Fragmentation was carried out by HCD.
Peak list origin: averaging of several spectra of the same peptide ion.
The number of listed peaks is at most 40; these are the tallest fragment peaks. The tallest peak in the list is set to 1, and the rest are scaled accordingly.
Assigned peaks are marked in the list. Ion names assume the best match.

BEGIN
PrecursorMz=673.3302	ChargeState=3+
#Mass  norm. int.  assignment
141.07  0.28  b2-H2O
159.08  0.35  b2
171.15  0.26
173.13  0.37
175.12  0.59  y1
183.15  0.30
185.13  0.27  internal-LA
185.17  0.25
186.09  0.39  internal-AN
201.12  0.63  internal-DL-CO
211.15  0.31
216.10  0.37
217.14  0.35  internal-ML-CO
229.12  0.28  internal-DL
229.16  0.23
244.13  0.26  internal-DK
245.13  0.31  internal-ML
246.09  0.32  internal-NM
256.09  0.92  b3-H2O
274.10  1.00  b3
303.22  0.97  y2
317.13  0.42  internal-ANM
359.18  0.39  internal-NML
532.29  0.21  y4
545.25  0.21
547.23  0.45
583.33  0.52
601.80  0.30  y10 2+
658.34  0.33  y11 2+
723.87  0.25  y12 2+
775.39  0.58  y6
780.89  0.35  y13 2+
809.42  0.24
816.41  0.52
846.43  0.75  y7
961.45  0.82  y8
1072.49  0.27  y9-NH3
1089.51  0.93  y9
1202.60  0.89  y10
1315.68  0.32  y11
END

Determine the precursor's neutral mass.
By the relation M = (m/z − 1.00728) × 3, M is 2016.969 Da.

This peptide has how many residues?
The peptide has 18 residues.

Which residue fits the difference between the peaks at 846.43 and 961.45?
Delta = 115.02; match: aspartate (D) (residue mass 115.03).

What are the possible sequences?
ASDLANMLLQDAGWNDKR (99%)